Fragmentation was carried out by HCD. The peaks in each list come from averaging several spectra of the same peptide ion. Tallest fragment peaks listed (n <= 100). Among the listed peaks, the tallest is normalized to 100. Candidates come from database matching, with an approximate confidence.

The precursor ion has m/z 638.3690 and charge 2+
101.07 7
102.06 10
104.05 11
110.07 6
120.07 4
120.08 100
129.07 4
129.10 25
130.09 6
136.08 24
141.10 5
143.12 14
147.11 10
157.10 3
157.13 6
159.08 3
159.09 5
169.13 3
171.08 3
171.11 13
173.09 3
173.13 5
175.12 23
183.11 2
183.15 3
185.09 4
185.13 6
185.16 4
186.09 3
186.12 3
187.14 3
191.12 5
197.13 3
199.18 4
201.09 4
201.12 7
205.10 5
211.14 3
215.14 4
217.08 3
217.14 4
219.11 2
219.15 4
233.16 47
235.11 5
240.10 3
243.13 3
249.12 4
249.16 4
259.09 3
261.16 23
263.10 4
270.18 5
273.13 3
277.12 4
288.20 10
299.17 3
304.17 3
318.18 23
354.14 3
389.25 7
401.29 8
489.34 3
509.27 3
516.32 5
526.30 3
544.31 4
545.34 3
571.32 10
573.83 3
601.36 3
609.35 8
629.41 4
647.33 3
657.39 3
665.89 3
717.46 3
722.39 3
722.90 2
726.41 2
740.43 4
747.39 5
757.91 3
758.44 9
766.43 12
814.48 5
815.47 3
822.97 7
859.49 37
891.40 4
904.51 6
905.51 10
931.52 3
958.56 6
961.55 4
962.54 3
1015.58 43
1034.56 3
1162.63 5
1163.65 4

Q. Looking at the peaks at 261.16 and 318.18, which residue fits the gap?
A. Measured gap 57.02 versus residue mass 57.02: a match to glycine (G).

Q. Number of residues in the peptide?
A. 11 residues long.

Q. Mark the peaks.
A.
175.12 y1
288.20 y2
401.29 y3
516.32 y4
758.44 y6
859.49 y7
958.56 y8
1015.58 y9
261.16 b2
318.18 b3
740.43 y6-18
233.16 a2
129.10 int. GV-28
157.10 int. GV
173.13 int. VT-28
183.11 int. VT-18
201.12 int. VT
205.10 int. FG
215.14 int. T[Formyl]L-28
243.13 int. T[Formyl]L
304.17 int. FGV
120.08 imm(F)

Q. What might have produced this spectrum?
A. LFGVTT[Formyl]LDIIR (98%)